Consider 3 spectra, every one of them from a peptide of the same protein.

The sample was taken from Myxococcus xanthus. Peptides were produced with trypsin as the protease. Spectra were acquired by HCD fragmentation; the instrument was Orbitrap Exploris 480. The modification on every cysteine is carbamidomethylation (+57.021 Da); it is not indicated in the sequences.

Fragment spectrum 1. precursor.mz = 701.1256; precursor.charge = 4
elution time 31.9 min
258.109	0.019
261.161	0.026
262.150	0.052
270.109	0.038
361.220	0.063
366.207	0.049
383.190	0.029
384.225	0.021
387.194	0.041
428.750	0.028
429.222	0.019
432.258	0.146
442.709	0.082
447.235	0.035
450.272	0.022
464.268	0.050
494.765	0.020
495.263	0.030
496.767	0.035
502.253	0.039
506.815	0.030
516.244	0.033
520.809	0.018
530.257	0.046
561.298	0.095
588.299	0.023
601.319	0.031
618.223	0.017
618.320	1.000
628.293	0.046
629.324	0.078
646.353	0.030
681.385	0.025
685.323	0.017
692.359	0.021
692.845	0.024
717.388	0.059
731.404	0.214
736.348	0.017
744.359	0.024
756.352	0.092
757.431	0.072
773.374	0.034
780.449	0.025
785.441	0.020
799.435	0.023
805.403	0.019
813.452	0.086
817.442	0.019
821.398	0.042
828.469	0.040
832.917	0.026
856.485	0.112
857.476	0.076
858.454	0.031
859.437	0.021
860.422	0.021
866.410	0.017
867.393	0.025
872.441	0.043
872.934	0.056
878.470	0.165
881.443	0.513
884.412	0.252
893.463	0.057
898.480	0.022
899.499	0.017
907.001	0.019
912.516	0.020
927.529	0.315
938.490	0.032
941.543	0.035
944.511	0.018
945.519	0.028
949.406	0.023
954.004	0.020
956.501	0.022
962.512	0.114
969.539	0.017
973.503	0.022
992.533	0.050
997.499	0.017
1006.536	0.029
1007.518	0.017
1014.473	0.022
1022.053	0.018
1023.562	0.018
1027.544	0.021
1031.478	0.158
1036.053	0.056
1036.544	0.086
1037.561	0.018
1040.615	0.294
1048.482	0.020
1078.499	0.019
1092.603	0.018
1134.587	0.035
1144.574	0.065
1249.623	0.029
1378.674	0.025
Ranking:
- VKPGDLFVAIPGTKEDGAQFIGEAVSR (near certain)
Interpreted peaks: GEA internal = 258.109, LF internal = 261.161, y2 = 262.150, PGD internal = 270.109, y3 = 361.220, y7(2+) = 366.207, PGDL internal = 383.190, PGTK internal = 384.225, b8(2+) = 428.750, y4 = 432.258, b9(2+) = 464.268, y9-H2O(2+) = 494.765, y9-NH3(2+) = 495.263, b10(2+) = 520.809, PGDLF internal = 530.257, y5 = 561.298, y6 = 618.320, PGTKED internal = 628.293, y7 = 731.404, b7 = 757.431, y16(2+) = 832.917, b8 = 856.485, y17-H2O(2+) = 872.441, y17-NH3(2+) = 872.934, y8 = 878.470, y17(2+) = 881.443, b18(2+) = 898.480, b9 = 927.529, b19-NH3(2+) = 954.004, b19(2+) = 962.512, y19(2+) = 973.503, y9 = 1006.536, b20-NH3(2+) = 1027.544, b20(2+) = 1036.053, b10 = 1040.615, b21(2+) = 1092.603, y11 = 1134.587, y12 = 1249.623, y13 = 1378.674
Apparently also in the isolation window: KAETDAQLVAENIATQLER, charge 3, m/z 700.70; its peaks: y5 = 646.353, y6 = 717.388, y8 = 944.511, b9 = 956.501

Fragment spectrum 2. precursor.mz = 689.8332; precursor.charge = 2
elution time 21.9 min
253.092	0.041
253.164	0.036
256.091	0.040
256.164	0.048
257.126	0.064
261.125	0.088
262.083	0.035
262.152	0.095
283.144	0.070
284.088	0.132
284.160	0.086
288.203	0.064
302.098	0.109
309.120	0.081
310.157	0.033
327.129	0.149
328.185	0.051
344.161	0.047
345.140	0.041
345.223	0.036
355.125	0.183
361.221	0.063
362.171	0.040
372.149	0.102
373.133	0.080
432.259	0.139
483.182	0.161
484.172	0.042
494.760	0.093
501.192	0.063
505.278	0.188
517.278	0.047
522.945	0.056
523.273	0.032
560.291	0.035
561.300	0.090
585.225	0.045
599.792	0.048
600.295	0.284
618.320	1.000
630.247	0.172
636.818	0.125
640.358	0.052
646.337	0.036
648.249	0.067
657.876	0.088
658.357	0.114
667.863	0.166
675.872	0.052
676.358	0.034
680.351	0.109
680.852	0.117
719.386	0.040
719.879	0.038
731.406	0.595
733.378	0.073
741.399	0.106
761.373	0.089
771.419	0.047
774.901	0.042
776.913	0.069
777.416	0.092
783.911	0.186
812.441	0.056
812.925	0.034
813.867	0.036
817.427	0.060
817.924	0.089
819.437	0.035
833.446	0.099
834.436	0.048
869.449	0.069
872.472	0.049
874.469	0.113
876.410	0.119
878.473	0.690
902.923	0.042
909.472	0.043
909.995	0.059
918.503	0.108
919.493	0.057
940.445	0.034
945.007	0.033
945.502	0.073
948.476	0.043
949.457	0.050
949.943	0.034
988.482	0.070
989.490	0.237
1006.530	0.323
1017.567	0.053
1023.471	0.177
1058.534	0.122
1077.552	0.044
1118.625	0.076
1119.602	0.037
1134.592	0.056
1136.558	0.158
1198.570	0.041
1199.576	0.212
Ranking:
- EDGAQFIGEAVSR (near certain)
Interpreted peaks: GAQ internal = 257.126, y2 = 262.152, b3-H2O = 284.088, b3 = 302.098, a4 = 345.140, b4-H2O = 355.125, y3 = 361.221, DGAQ internal = 372.149, b4 = 373.133, y4 = 432.259, b5-H2O = 483.182, b5-NH3 = 484.172, y9-H2O(2+) = 494.760, b5 = 501.192, y5 = 561.300, y6 = 618.320, b6-H2O = 630.247, y7 = 731.406, y8 = 878.473, y9-NH3 = 989.490, y9 = 1006.530, y10 = 1077.552, y11 = 1134.592
Apparently also in the isolation window: M(+15.99)LTVGDKIPNFK, charge 2, m/z 689.87; its peaks: b2 = 261.125, y4 = 505.278, b8 = 874.469, y8 = 918.503, y9 = 1017.567, y10 = 1118.625

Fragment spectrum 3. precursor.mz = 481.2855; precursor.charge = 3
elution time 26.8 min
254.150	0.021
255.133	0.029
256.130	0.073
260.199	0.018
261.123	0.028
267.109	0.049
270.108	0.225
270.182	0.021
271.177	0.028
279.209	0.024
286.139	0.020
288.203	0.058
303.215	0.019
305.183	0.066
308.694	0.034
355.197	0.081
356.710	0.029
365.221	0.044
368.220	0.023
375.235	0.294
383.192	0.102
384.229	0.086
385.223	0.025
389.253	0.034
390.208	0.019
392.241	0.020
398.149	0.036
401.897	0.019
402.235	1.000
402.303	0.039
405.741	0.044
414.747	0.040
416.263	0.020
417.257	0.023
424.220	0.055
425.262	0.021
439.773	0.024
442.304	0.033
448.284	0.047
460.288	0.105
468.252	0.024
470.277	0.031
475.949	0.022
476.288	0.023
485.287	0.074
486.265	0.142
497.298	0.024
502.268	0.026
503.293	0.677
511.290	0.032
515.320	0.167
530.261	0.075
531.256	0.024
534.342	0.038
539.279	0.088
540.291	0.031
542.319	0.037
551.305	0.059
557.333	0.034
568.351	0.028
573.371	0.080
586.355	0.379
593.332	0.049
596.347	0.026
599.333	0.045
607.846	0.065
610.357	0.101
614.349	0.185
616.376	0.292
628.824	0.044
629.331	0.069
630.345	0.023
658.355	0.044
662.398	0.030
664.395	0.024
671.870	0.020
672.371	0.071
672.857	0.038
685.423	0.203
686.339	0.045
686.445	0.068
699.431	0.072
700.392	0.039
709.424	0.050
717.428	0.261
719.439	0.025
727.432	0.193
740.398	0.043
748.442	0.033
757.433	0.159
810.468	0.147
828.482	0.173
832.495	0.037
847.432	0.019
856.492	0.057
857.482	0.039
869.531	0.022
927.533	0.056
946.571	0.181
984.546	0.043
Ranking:
- VKPGDLFVAIPGTK (near certain)
Interpreted peaks: PGT internal = 256.130, PGD internal = 270.108, GDL internal = 286.139, y3 = 305.183, b4-NH3 = 365.221, PGDL internal = 383.192, y4-H2O = 384.229, y4 = 402.235, y5 = 515.320, PGDLF internal = 530.261, y6-H2O = 568.351, y6 = 586.355, b6-NH3 = 593.332, y12-NH3(2+) = 599.333, y12(2+) = 607.846, b6 = 610.357, PGDLFV internal = 629.331, y7 = 685.423, b7-NH3 = 740.398, b7 = 757.433, y8 = 832.495, b8 = 856.492, b9 = 927.533

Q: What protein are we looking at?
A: UDP-N-acetylmuramoyl-L-alanyl-D-glutamate--2,6-diaminopimelate ligase (murE, A0AAE6KUS8).

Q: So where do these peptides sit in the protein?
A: VKPGDLFVAIPGTK (34-47), VKPGDLFVAIPGTKEDGAQFIGEAVSR (34-60), EDGAQFIGEAVSR (48-60).

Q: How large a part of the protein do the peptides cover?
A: 27 of 507 residues, which is 5%.